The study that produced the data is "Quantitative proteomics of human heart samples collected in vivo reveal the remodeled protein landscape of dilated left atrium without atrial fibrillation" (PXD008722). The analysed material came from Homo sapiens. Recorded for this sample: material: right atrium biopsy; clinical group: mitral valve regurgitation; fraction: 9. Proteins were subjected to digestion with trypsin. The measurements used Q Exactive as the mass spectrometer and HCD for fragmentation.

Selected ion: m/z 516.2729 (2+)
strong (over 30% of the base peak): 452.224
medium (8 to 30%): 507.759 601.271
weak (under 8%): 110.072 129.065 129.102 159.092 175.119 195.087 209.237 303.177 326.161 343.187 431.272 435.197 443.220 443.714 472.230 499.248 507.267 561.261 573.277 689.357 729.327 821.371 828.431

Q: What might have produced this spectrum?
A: WREEQRK, probability 0.98

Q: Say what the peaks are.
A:
129.102  y1-18
159.092  imm W
326.161  b2-17
343.187  b2
431.272  y3
443.220  b6(2+)
472.230  b3
507.267  prec-18(2+)
507.759  prec-17(2+)
573.277  a4
601.271  b4
689.357  y5
729.327  b5
828.431  y6-17

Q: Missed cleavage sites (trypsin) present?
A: Total missed: 2 (after R2 and R6).